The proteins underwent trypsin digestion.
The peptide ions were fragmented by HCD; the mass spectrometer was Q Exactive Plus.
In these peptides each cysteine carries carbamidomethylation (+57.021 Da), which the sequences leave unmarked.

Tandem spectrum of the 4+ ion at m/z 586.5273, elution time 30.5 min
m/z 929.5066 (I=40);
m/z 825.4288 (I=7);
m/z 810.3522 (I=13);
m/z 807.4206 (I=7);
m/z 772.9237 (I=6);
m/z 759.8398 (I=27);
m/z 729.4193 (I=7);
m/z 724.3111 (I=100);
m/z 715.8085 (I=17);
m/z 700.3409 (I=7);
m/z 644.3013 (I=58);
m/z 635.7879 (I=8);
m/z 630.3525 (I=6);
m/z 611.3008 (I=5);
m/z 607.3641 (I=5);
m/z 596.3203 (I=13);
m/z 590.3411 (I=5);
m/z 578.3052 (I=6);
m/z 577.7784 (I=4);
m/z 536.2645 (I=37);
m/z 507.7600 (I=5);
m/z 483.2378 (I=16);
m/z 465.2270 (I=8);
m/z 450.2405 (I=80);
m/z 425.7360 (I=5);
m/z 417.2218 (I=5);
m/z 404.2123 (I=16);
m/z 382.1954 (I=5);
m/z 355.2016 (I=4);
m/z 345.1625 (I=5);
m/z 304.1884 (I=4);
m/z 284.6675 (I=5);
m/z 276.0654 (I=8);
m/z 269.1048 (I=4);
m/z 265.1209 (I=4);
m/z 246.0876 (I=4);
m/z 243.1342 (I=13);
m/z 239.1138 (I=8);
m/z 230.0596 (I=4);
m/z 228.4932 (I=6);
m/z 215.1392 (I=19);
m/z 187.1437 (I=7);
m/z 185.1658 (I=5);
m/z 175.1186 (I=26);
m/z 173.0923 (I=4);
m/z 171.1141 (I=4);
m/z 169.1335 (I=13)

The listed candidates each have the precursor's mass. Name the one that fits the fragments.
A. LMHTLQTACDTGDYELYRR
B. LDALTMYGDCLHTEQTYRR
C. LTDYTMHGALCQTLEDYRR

Option A. Matched ions (b and y): 14 for A, 2 for B and 2 for C.

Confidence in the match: 99%
Fragment annotation:
175.12  y1 +R
607.36  y4 +LYR
304.19  y4^2+
450.24  y6^2+ +YE
507.76  y7^2+ +D
536.26  y8^2+ +G
644.30  y10^2+ +DT
724.31  y11^2+ +C
759.84  y12^2+ +A
810.35  y13^2+ +T
382.20  b3 +LMH
483.24  b4 +T
596.32  b5 +L
825.43  b7 +QT
590.34  y4-17
577.78  y9-18^2+
635.79  y10-17^2+
715.81  y11-17^2+
465.23  b4-18
578.31  b5-18
807.42  b7-18
404.21  b7-18^2+
173.09  TA internal
187.14  TL-28 internal
215.14  TL internal
239.11  HT internal
243.13  EL internal
269.10  MH internal
276.07  CD internal